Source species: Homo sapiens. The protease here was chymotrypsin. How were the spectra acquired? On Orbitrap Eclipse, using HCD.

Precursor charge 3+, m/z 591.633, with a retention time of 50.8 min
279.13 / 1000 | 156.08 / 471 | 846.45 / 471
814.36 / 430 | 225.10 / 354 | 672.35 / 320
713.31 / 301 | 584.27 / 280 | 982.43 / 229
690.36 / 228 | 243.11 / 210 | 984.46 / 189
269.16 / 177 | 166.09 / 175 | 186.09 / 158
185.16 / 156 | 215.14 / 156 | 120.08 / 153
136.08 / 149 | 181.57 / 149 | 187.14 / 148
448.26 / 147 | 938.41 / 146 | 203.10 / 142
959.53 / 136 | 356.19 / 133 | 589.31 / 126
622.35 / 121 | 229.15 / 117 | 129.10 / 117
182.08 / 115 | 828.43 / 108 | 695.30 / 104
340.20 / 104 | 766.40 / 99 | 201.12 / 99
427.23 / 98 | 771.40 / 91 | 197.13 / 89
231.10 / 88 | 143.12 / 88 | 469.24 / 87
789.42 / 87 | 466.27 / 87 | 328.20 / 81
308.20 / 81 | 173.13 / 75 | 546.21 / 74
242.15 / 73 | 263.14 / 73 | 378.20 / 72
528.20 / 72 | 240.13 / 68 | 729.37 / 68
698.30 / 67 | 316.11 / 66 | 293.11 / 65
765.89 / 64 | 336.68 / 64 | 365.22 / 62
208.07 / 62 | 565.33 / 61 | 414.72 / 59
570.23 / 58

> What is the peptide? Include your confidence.
  SHPPIGTVGLTEDEAIH (99%)

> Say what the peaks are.
156.08 y1
173.13 internal-TV-CO
187.14 internal-LT-CO
197.13 internal-LT-H2O
201.12 internal-TV
203.10 internal-TE-CO
215.14 internal-LT
225.10 b2
231.10 internal-TE
269.16 y2
308.20 internal-PPI
316.11 internal-DEA
336.68 b7-H2O^2+
340.20 y3
414.72 b9-H2O^2+
466.27 internal-PPIGT
469.24 y4
565.33 internal-PPIGTV
584.27 y5
589.31 b6
672.35 b7-H2O
690.36 b7
695.30 y6-H2O
713.31 y6
765.89 y15-H2O^2+
789.42 b8
814.36 y7
828.43 b9-H2O
846.45 b9
959.53 b10
984.46 y9